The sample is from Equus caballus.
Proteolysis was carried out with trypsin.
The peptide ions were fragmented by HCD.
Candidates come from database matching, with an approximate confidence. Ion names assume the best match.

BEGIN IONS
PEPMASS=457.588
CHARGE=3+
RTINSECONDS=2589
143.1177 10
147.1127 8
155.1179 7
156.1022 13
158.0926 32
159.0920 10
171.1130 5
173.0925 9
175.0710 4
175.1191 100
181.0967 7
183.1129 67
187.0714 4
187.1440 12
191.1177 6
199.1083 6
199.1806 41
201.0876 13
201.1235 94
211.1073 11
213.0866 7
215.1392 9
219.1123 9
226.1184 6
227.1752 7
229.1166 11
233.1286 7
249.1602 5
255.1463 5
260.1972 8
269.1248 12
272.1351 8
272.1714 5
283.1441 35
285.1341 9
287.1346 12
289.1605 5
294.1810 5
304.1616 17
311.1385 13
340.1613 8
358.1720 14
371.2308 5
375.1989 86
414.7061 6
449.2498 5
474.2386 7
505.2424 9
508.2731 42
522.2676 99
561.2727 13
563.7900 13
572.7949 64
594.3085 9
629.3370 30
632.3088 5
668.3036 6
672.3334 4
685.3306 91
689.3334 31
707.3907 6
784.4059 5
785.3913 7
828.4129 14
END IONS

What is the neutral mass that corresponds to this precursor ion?
Take the m/z, subtract 1.00728, multiply what remains by 3, and you get 1369.742 Da.

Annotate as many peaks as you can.
mz,ion
175.1191,y1 +R
289.1605,y3 +GG
474.2386,y6 +GGA
561.2727,y7 +S
632.3088,y8 +A
689.3334,y9 +G
508.2731,y12^2+ +GIR
572.7949,y13^2+ +E
629.3370,y14^2+ +L
227.1752,b2 +LL
158.0926,y1-17
272.1351,y3-17
828.4129,y10-17
414.7061,y10-17^2+
563.7900,y13-18^2+
199.1806,a2

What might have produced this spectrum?
LLEGIRGASGGAGGR
ID confidence: 99%
Also possible: none

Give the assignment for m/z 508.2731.
At m/z 508.2731 the ion is y12^2+, which denotes the last 12 residues (GIRGASGGAGGR), charge 2+.

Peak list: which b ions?
b2.

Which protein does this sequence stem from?
TSC22 domain family member 4 (TSC22D4, A0A3Q2I4W2), residues 108 to 122.